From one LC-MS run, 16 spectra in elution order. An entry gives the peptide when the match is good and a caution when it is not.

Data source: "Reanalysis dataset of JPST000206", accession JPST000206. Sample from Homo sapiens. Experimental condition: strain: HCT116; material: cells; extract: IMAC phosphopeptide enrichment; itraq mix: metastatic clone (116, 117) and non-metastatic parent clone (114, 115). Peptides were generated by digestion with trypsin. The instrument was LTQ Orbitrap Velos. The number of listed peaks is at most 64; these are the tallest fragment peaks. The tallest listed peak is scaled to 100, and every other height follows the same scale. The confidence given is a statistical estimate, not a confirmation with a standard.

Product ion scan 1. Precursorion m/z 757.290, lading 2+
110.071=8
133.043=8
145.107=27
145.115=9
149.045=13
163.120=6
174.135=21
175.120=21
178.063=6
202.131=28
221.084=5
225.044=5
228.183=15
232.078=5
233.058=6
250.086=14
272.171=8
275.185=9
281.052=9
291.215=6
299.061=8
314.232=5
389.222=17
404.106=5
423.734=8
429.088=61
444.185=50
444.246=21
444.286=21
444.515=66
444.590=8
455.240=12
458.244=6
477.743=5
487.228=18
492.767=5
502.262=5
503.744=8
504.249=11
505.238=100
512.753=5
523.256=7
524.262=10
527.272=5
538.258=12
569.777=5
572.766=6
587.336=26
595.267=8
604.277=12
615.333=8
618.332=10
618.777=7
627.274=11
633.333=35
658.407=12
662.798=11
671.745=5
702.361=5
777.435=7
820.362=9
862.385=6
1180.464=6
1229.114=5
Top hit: [iTRAQ4plex]-GTSDK[iTRAQ4plex]C[Carbamidomethyl]S[Phospho]C[Carbamidomethyl]C[Carbamidomethyl]A - 75%
Annotated peaks:
- 133.043: imm(C(cam))
- 174.135: a1
- 202.131: b1
- 250.086: y2
- 275.185: a2
- 389.222: b5 2+
- 487.228: b4-H2O
- 503.744: b7-H3PO4 2+
- 504.249: b7-H3PO4 2+ iso1
- 505.238: b4
- 777.435: b5

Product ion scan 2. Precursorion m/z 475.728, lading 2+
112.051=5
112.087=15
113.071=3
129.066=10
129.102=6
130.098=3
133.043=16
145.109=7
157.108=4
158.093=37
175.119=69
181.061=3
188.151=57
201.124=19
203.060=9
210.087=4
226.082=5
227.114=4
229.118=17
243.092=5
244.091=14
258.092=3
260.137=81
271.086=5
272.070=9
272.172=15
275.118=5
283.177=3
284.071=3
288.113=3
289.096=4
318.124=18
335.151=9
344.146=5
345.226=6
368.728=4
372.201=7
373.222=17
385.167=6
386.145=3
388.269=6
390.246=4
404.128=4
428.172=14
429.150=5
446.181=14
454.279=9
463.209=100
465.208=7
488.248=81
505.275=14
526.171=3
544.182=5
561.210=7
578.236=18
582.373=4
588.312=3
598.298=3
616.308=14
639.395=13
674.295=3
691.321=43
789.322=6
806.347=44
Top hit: no confident match

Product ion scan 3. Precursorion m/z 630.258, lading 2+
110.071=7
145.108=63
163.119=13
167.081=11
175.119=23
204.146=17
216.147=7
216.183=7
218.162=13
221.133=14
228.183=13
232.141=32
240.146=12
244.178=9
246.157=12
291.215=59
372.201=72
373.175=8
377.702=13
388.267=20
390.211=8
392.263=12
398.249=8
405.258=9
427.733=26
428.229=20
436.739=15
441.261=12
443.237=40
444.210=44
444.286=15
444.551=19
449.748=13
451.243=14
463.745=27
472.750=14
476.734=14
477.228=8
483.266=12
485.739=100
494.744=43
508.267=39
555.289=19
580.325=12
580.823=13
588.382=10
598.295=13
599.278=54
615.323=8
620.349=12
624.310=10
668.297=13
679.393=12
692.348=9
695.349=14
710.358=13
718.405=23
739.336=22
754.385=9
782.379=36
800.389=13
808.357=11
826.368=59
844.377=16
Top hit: unassigned

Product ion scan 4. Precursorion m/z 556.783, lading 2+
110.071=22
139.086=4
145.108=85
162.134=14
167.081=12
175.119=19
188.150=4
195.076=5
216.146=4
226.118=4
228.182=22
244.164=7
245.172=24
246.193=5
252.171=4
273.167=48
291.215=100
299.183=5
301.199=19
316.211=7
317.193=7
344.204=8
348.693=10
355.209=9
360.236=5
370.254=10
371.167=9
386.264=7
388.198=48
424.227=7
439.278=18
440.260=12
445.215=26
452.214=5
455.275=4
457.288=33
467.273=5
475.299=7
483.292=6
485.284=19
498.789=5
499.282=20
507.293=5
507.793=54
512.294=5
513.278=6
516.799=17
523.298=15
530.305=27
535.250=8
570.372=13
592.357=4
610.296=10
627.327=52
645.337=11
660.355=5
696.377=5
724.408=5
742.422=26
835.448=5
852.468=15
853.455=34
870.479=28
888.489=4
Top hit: [iTRAQ4plex]-QDGLS[Phospho]PK[iTRAQ4plex] - 80%
Annotated peaks:
- 145.108: intact tag
- 245.172: a1
- 273.167: b1
- 291.215: y1
- 370.254: y2-H2O
- 371.167: b2-NH3
- 388.198: b2
- 445.215: b3
- 457.288: y3-H3PO4
- 507.793: p-H3PO4 2+
- 570.372: y4-H3PO4
- 627.327: b5-H3PO4
- 742.422: y6-H3PO4

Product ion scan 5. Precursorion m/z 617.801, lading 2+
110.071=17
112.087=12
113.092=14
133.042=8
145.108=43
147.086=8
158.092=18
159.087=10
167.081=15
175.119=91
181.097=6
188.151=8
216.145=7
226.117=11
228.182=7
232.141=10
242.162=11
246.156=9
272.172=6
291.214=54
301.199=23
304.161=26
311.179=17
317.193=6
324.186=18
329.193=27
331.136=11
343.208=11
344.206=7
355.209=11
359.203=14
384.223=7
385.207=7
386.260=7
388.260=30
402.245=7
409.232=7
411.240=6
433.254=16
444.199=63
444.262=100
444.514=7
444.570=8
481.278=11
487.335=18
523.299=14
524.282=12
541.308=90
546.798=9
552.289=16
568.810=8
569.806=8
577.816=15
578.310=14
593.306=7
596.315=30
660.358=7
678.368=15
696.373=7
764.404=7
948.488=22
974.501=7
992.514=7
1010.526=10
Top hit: unassigned

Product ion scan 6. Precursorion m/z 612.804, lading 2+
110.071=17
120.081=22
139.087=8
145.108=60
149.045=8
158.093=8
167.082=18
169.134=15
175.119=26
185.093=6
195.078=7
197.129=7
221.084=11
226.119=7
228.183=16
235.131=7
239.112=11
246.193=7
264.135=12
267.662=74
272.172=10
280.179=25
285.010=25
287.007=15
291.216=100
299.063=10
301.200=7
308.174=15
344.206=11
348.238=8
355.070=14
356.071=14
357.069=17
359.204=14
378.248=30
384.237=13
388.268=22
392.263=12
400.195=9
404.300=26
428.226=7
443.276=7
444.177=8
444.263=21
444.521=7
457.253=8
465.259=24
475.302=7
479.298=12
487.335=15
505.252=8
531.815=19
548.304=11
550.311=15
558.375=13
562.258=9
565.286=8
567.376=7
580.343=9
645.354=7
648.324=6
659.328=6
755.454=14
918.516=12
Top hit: none found

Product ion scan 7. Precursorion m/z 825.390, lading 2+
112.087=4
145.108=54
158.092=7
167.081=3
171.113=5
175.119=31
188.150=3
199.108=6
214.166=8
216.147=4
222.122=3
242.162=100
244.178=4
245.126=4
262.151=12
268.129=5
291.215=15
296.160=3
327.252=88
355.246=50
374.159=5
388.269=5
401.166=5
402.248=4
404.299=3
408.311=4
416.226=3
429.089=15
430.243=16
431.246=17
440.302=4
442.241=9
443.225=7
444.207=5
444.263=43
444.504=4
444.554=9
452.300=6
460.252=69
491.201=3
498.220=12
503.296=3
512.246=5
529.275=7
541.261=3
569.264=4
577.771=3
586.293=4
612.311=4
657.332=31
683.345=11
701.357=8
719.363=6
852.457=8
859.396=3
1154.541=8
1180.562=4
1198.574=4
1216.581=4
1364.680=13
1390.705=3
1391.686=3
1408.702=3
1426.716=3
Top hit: unknown

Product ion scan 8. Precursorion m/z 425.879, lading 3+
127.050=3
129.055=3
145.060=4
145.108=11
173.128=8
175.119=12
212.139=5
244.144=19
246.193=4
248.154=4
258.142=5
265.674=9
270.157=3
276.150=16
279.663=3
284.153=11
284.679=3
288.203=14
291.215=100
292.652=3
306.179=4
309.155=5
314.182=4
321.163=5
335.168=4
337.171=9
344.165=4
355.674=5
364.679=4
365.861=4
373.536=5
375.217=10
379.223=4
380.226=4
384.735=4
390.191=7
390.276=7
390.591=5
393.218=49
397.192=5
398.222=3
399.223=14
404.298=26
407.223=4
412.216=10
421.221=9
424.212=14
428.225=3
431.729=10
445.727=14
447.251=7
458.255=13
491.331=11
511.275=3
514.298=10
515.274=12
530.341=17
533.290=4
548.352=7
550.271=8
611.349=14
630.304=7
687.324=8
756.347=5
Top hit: unassigned

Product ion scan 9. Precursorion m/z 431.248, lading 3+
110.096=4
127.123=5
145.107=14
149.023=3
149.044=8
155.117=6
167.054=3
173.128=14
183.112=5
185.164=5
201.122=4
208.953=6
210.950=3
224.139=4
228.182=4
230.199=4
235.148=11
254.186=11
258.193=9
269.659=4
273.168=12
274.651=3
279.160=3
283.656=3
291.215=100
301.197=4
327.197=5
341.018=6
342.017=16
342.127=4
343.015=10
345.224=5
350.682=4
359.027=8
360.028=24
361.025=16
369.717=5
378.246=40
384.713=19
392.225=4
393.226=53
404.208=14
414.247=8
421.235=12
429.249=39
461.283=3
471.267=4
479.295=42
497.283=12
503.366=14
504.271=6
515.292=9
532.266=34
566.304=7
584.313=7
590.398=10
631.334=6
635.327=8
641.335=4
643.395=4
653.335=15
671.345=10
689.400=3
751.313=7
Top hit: unidentified

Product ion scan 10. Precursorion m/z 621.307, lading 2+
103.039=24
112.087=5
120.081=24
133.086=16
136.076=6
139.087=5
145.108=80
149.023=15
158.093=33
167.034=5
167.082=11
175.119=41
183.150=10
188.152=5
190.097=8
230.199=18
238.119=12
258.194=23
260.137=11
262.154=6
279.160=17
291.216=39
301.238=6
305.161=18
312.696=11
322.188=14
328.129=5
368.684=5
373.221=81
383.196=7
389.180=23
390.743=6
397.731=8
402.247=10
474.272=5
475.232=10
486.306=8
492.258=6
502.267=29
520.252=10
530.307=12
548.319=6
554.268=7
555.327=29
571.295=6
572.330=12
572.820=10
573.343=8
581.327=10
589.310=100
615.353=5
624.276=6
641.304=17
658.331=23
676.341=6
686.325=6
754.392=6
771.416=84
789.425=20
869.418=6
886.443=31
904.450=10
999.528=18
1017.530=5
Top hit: none found

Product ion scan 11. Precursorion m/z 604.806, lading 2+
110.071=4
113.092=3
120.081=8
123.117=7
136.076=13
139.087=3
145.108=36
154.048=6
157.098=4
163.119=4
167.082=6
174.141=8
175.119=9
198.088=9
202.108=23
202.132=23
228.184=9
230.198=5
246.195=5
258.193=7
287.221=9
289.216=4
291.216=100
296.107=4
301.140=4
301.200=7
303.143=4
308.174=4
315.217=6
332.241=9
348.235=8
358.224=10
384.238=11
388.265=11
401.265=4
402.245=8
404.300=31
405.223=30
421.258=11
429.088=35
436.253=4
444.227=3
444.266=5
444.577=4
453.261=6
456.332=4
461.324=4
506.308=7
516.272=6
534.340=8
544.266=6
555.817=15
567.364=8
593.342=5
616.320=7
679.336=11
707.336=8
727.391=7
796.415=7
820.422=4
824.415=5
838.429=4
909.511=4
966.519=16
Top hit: [iTRAQ4plex]-GIS[Phospho]C[Carbamidomethyl]YLK[iTRAQ4plex] - 90%
Annotated peaks:
- 136.076: imm(Y)
- 202.132: b1
- 287.221: a2
- 291.216: y1
- 315.217: b2
- 384.238: b3-H3PO4
- 404.300: y2
- 544.266: b4-H3PO4
- 555.817: p-H3PO4 2+
- 567.364: y3
- 707.336: b5-H3PO4
- 727.391: y4
- 796.415: y5-H3PO4
- 820.422: b6-H3PO4
- 909.511: y6-H3PO4

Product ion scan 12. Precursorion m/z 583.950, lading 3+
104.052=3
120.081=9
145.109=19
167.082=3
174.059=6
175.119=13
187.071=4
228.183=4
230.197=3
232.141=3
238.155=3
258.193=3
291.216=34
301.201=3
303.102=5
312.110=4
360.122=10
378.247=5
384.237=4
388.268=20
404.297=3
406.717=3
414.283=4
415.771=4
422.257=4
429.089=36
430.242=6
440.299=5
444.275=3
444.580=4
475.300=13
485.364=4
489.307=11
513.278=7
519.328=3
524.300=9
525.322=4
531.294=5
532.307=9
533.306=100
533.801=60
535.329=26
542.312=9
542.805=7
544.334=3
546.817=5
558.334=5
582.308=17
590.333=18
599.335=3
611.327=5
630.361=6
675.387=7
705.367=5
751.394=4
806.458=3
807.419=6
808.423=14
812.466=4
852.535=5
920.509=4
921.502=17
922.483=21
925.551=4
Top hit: no confident match

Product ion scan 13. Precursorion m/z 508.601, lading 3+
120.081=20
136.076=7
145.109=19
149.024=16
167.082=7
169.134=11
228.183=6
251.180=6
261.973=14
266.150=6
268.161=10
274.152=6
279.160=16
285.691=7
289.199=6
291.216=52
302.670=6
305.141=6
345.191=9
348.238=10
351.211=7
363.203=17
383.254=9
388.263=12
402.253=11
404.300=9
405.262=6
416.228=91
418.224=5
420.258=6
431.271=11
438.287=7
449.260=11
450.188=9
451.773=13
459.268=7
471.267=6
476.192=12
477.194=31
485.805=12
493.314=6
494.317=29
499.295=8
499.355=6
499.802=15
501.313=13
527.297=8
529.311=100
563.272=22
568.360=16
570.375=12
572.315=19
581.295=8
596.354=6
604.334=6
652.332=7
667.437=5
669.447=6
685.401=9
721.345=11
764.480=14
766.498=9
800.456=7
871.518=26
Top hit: no confident match

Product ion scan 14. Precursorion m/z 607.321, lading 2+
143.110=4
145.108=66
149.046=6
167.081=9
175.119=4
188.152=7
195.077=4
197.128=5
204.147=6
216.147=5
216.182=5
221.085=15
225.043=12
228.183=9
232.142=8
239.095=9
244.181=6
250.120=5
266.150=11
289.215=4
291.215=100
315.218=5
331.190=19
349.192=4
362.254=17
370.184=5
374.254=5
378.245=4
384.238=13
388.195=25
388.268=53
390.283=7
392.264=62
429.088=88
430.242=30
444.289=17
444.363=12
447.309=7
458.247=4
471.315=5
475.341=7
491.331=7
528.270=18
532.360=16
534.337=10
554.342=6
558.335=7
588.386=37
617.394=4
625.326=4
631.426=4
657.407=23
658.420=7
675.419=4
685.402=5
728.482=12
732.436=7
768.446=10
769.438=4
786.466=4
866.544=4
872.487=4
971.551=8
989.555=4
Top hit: no peptide assigned

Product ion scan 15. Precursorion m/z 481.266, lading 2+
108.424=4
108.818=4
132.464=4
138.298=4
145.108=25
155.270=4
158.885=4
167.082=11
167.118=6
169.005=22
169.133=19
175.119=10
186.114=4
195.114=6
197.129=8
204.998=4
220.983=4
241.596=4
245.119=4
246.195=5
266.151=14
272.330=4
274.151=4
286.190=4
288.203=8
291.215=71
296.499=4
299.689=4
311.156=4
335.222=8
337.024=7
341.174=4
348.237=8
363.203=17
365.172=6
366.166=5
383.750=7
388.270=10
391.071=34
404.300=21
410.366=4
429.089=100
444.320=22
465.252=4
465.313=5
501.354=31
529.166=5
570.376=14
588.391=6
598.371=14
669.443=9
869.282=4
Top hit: no confident match

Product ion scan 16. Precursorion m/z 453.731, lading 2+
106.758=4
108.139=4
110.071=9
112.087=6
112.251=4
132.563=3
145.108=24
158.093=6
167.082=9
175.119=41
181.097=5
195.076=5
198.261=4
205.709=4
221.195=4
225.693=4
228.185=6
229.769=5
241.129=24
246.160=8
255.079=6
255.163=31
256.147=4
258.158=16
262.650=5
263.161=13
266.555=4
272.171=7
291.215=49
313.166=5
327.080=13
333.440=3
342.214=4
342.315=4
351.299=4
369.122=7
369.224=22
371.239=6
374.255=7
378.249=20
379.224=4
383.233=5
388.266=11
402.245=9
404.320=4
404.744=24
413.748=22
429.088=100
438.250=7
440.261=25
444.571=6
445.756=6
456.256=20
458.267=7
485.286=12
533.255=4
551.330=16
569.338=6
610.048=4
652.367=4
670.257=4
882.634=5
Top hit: no peptide assigned